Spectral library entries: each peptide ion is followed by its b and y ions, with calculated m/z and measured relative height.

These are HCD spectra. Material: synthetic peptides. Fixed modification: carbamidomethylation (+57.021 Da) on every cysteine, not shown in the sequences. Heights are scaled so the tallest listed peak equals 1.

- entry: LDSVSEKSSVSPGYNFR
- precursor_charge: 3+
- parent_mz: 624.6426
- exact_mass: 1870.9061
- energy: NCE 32
  175.119 <0.09> y1
  229.118 <0.35> b2
  316.150 <0.15> b3
  322.187 <0.04> y2
  377.188 <0.78> y6(2+)
  415.219 <0.01> b4
  420.704 <0.13> y7(2+)
  436.230 <0.12> y3
  502.251 <0.02> b5
  599.294 <0.17> y4
  621.317 <0.09> y11(2+)
  631.293 <0.03> b6
  656.315 <0.54> y5
  685.839 <0.02> y12(2+)
  729.355 <0.14> y13(2+)
  753.368 <1.00> y6
  759.388 <0.03> b7
  778.889 <0.04> y14(2+)
  822.405 <0.18> y15(2+)
  840.400 <0.43> y7
  846.420 <0.04> b8
  879.918 <0.13> y16(2+)
  933.452 <0.08> b9
  939.468 <0.07> y8
  1026.500 <0.10> y9
  1032.521 <0.03> b10
  1113.532 <0.17> y10
  1119.553 <0.04> b11
  1241.627 <0.03> y11

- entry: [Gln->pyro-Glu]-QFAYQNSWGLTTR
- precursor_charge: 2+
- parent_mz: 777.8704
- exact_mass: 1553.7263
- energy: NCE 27
  175.119 <0.19> y1
  276.167 <0.16> y2
  330.145 <0.24> b3
  377.214 <0.59> y3
  490.298 <0.12> y4
  493.208 <0.28> b4
  531.770 <0.05> y9(2+)
  547.320 <0.82> y5
  613.302 <0.11> y10(2+)
  621.267 <0.12> b5
  722.354 <0.05> y12(2+)
  733.399 <0.47> y6
  735.310 <0.10> b6
  820.431 <0.56> y7
  822.342 <0.16> b7
  934.474 <1.00> y8
  1062.533 <0.50> y9
  1065.443 <0.06> b9
  1225.596 <0.05> y10

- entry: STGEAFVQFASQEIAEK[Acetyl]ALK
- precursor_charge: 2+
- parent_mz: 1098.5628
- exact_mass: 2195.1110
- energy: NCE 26
  147.113 <0.06> y1
  260.197 <0.04> y2
  331.234 <0.19> y3
  375.151 <0.10> b4
  446.188 <0.22> b5
  501.340 <0.19> y4
  593.257 <0.26> b6
  630.382 <0.16> y5
  692.325 <0.32> b7
  701.419 <0.29> y6
  814.503 <0.14> y7
  820.384 <0.18> b8
  933.449 <0.04> b17(2+)
  943.546 <0.31> y8
  967.452 <0.17> b9
  976.012 <0.03> y17(2+)
  1004.523 <0.04> y18(2+)
  1038.489 <0.14> b10
  1071.604 <0.18> y9
  1158.636 <0.75> y10
  1229.674 <0.85> y11
  1253.580 <0.04> b12
  1376.742 <1.00> y12
  1504.801 <0.96> y13
  1603.869 <0.50> y14
  1750.937 <0.16> y15
  1821.974 <0.04> y16

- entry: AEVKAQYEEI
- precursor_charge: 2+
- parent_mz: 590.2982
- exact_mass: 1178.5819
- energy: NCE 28
  132.102 <0.87> y1
  201.087 <0.99> b2
  261.145 <0.28> y2
  300.155 <0.15> b3
  314.177 <0.03> b6(2+)
  390.187 <0.07> y3
  395.708 <0.09> b7(2+)
  428.250 <0.06> b4
  460.230 <0.22> b8(2+)
  499.287 <0.15> b5
  524.751 <0.10> b9(2+)
  553.250 <0.07> y4
  627.346 <0.62> b6
  752.346 <0.01> y6
  790.409 <0.69> b7
  880.441 <0.28> y7
  919.452 <1.00> b8
  979.509 <0.44> y8
  1048.495 <0.75> b9

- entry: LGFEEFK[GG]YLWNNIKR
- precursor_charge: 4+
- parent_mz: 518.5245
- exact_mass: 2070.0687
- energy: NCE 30
  171.113 <0.17> b2
  175.119 <0.11> y1
  303.214 <0.11> y2
  318.181 <0.08> b3
  322.696 <0.07> y5(2+)
  369.542 <0.03> y8(3+)
  415.735 <0.58> y6(2+)
  416.298 <0.08> y3
  447.224 <0.06> b4
  450.254 <0.07> y9(3+)
  472.277 <0.57> y7(2+)
  499.277 <0.14> y10(3+)
  530.341 <0.14> y4
  542.291 <0.03> y11(3+)
  553.809 <1.00> y8(2+)
  576.266 <0.10> b5
  585.306 <0.09> y12(3+)
  634.328 <0.38> y13(3+)
  644.384 <0.43> y5
  653.336 <0.51> y14(3+)
  674.878 <0.33> y9(2+)
  723.335 <0.08> b6
  748.412 <0.46> y10(2+)
  812.933 <0.58> y11(2+)
  830.463 <0.53> y6
  877.455 <0.62> y12(2+)
  943.547 <0.14> y7
  965.473 <0.05> b7
  1106.611 <0.10> y8
  1128.536 <0.07> b8

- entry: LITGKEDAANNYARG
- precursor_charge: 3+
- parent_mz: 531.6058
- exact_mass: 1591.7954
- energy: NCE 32
  227.175 <0.25> b2
  232.140 <0.07> y2
  303.178 <0.25> y3
  466.241 <0.26> y4
  580.284 <0.32> y5
  604.786 <0.19> y11(2+)
  633.297 <0.24> y12(2+)
  683.821 <1.00> y13(2+)
  694.327 <0.36> y6
  740.363 <0.12> y14(2+)
  757.409 <0.03> b7
  765.364 <0.23> y7
  828.446 <0.08> b8
  836.401 <0.19> y8
  899.483 <0.04> b9
  951.428 <0.30> y9
  1080.470 <0.29> y10

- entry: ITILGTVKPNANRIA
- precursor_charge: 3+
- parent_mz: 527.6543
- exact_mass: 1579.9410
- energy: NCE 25
  203.139 <0.05> y2
  215.139 <0.23> b2
  328.223 <0.12> b3
  442.259 <0.07> y8(2+)
  519.321 <0.04> b10(2+)
  542.317 <0.11> y10(2+)
  570.828 <1.00> y11(2+)
  627.370 <0.78> y12(2+)
  683.912 <0.73> y13(2+)
  734.436 <0.30> y14(2+)
  755.416 <0.16> y7
  883.511 <0.03> y8

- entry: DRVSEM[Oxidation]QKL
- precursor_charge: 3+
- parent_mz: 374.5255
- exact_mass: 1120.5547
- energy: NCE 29
  132.102 <1.00> y1
  260.197 <0.26> y2
  268.149 <0.09> y4(2+)
  272.135 <0.70> b2
  371.204 <0.40> b3
  388.255 <0.14> y3
  458.236 <0.64> b4
  535.291 <0.35> y4
  587.278 <0.60> b5
  734.314 <0.07> b6
  862.372 <0.12> b7